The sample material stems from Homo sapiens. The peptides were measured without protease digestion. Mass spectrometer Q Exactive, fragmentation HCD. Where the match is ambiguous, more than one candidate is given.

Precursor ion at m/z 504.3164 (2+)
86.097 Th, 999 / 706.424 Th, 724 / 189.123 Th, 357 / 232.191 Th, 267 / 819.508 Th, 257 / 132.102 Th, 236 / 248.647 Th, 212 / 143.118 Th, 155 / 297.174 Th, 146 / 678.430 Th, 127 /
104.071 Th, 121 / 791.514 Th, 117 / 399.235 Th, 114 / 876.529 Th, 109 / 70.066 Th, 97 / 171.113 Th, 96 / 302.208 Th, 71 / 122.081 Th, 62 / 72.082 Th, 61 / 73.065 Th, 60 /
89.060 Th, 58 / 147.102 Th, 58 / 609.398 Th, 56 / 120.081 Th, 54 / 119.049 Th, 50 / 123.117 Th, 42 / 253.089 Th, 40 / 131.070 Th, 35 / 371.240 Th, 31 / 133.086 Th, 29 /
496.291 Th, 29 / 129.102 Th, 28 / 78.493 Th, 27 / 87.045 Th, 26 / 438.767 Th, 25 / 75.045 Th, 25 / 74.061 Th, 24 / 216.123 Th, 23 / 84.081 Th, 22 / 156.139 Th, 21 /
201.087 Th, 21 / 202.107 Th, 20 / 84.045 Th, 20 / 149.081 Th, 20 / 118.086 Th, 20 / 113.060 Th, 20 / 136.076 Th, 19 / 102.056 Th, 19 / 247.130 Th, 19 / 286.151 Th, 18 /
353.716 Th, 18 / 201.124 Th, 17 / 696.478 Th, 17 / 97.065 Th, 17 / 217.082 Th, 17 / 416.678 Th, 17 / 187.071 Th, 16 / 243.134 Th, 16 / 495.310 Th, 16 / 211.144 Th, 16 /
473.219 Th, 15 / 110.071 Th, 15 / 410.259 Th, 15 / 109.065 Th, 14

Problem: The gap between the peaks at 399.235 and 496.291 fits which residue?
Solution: The residue mass of proline (P) is 97.053, which matches the gap of 97.056.

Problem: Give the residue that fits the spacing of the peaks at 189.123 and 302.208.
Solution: Peak-to-peak difference 113.085; matches leucine or isoleucine (L/I), residue mass 113.084.

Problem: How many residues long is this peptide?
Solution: Length: 9 residues.

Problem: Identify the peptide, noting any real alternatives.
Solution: REIPPLLGL (very high, 99%)

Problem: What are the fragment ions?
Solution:
70.066 immonium P
84.045 immonium E-18
86.097 immonium L/I
102.056 immonium E
132.102 y1
171.113 y2-18
189.123 y2
211.144 int(IP)
243.134 int(EI)
248.647 b4^2+
286.151 b2
297.174 b5^2+
302.208 y3
353.716 b6^2+
371.240 a3
399.235 b3
410.259 b7^2+
438.767 b8^2+
495.310 precursor-18^2+
496.291 b4
609.398 y6
678.430 a6
706.424 b6
791.514 a7
819.508 b7
876.529 b8